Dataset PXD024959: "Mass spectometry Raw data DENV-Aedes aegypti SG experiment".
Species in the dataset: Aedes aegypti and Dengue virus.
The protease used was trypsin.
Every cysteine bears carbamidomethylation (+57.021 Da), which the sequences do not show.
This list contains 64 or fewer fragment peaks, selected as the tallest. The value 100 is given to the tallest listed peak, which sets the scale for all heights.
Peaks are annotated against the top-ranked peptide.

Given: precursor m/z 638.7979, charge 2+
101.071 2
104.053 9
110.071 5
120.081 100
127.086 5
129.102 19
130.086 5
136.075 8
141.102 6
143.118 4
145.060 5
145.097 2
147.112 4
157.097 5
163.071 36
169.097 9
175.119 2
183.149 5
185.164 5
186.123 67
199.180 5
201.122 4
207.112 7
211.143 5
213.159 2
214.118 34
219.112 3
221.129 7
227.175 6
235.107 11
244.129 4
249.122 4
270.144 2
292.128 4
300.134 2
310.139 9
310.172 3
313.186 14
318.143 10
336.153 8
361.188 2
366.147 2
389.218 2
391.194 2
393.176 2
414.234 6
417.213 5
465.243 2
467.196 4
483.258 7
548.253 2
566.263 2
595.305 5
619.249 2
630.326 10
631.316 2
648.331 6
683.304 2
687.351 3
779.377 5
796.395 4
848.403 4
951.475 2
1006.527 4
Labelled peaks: 163.071 (y2), 310.139 (y3), 214.118 (b2), 313.186 (b3), 414.234 (b4), 648.331 (b6), 779.377 (b7), 145.060 (y2-18), 292.128 (y3-18), 393.176 (y4-18), 483.258 (b5-18), 630.326 (b6-18), 848.403 (b8-18), 186.123 (a2), 201.122 (int VT), 207.112 (int SF-28), 221.129 (int TF-28), 235.107 (int SF), 249.122 (int TF), 318.143 (int TSF-18), 336.153 (int TSF), 366.147 (int SFM), 467.196 (int TSFM), 104.053 (immonium M), 120.081 (immonium F)
Putative peptide: NVVTSFMSTFSG (very strong)
Chemical formula: C56H85N13O19S; Theoretical neutral mass: 1275.5805 Da; Share of listed intensity explained: 70%; Bonds covered: 7 of 11; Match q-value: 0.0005; Protein: ATP synthase subunit alpha (AaeL_AAEL012175, Q16MX1); Species: Aedes aegypti; Precursor neutral mass: 1275.581 Da; Order taken from the database: N1-V2, S5-F6, S8-T9, S11-G12